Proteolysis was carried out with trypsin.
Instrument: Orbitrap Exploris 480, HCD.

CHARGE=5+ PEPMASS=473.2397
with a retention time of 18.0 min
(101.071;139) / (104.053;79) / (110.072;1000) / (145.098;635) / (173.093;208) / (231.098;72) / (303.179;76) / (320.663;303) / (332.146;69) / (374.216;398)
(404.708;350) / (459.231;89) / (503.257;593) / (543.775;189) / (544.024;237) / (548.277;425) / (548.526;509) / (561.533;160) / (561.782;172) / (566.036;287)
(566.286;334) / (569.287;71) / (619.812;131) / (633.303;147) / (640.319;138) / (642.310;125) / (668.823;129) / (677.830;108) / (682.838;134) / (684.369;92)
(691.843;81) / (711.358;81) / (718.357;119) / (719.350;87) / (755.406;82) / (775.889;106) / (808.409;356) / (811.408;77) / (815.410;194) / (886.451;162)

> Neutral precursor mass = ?
2361.162 Da. Working: subtract the proton mass 1.00728 from the m/z, then multiply by 5.

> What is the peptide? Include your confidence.
TALDRDALMHTETVPAHEAAGR
Posterior probability: 0.99
Competing matches: nothing close

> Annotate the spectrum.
{"y3": 303.18, "y4": 374.22, "y5": 503.26, "y6": 640.32, "y6²⁺": 320.66, "y7": 711.36, "y8": 808.41, "y8²⁺": 404.71, "y11²⁺": 569.29, "y12²⁺": 619.81, "y13³⁺": 459.23, "b2": 173.09, "b12²⁺": 677.83, "b12-H2O²⁺": 668.82, "b13-H2O²⁺": 719.35, "a2": 145.10, "internal TE": 231.10, "internal TET": 332.15, "Imm-M": 104.05, "Imm-H": 110.07}

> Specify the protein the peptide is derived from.
Molybdopterin molybdenumtransferase (moeA, Q726W6, Nitratidesulfovibrio vulgaris), residues 24 to 45.

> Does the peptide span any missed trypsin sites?
1 missed: after R5.